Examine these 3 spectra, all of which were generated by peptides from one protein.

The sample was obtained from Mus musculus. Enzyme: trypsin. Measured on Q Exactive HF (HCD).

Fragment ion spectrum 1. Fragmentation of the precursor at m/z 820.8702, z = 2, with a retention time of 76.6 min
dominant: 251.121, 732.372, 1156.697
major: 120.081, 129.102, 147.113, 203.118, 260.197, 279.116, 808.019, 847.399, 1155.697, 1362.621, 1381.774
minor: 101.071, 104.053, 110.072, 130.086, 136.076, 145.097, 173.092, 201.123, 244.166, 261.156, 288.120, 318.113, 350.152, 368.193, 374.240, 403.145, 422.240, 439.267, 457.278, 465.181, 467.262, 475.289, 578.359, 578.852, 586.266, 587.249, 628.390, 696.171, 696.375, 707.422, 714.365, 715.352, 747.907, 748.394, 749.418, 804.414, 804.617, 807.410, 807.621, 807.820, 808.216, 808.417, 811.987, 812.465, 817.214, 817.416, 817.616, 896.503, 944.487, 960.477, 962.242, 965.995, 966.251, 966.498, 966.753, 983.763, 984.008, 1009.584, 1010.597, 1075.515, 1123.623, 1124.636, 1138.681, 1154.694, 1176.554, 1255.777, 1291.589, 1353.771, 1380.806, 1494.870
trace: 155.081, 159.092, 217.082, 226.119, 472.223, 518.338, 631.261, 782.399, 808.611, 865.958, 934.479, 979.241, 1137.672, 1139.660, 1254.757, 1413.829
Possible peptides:
* FMADTDLDPGCTLNK (secure)
Labelled peaks: imm M = 104.053 | imm F = 120.081 | y(1)-H2O = 129.102 | y(1)-NH3 = 130.086 | y(1) = 147.113 | a(2) = 251.121 | y(2) = 261.156 | b(2) = 279.116 | ADT internal = 288.120 | MAD internal = 318.113 | b(3) = 350.152 | y(3) = 374.240 | ADTD internal = 403.145 | y(4)-H2O = 457.278 | b(4) = 465.181 | PGCTL internal = 472.223 | y(4) = 475.289 | PGCTLN internal = 586.266 | y(7)-H2O = 714.365 | y(7)-NH3 = 715.352 | y(7) = 732.372 | y(8) = 847.399 | y(9) = 960.477 | y(10) = 1075.515 | y(11) = 1176.554 | y(12) = 1291.589 | y(13) = 1362.621

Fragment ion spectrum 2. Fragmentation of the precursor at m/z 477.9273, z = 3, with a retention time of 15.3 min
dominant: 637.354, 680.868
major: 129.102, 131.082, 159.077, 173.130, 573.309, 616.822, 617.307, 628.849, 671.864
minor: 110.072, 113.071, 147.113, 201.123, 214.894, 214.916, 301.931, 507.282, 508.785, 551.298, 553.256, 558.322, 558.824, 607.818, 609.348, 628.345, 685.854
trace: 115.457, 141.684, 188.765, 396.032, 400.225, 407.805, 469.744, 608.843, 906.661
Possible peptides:
* ASGTVNIRTRDNK (secure)
Labelled peaks: y(1)-H2O = 129.102 | y(2)++ = 131.082 | y(1) = 147.113 | b(2) = 159.077 | TV-CO internal = 173.130 | TV internal = 201.123 | b(8)++ = 400.225 | y(8)++ = 508.785 | y(9)++ = 558.322 | y(9)++ isotope = 558.824 | y(10)++ = 608.843 | y(10)++ isotope = 609.348 | y(11)-H2O++ = 628.345 | y(11)-H2O++ isotope = 628.849 | y(11)++ = 637.354 | y(12)-H2O++ = 671.864 | y(12)++ = 680.868

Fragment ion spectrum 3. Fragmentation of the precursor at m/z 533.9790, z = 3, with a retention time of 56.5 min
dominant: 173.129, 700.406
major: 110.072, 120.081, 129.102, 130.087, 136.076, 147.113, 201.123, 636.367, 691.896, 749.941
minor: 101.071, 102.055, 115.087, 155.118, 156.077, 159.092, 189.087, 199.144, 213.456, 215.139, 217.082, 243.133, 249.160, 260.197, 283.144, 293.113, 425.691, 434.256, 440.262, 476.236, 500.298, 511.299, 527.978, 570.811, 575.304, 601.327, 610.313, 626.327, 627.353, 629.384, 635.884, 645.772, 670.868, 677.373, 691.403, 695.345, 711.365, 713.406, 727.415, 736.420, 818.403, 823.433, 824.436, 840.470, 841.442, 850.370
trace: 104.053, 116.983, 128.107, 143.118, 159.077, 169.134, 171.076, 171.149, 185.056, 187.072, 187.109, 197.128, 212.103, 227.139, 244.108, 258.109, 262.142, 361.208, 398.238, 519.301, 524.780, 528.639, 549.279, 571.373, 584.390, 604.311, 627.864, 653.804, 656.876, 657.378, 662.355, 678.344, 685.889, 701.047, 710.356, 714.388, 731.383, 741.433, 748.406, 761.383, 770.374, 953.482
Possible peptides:
* TVEETVRRLQQLK (secure)
Labelled peaks: imm Q = 101.071 | imm E = 102.055 | y(1)-H2O = 129.102 | y(1)-NH3 = 130.087 | y(1) = 147.113 | a(2) = 173.129 | b(2) = 201.123 | y(2) = 260.197 | y(12)+++ = 500.298 | parent-H2O+++ = 527.978 | y(10)++ = 635.884 | b(11)-NH3++ = 662.355 | b(11)++ = 670.868 | y(11)-H2O++ = 691.403 | y(11)-NH3++ = 691.896 | y(11)++ = 700.406 | b(12)++ = 727.415 | y(12)-NH3++ = 741.433 | y(12)++ = 749.941
Probably mixed in: RSPVADSAGWVDVDK (3+), giving y(2) = 262.142 | y(3) = 361.208 | b(4) = 440.262 | y(4) = 476.236 | b(5) = 511.299 | y(5) = 575.304 | b(6) = 626.327 | y(6) = 761.383 | y(7) = 818.403

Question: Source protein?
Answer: Threonine--tRNA ligase 1, cytoplasmic (Tars1, Q9D0R2).

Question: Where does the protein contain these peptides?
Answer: FMADTDLDPGCTLNK (645-659), ASGTVNIRTRDNK (681-693), TVEETVRRLQQLK (699-711).

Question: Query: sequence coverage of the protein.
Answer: In residues: 41 of 722, or 6%.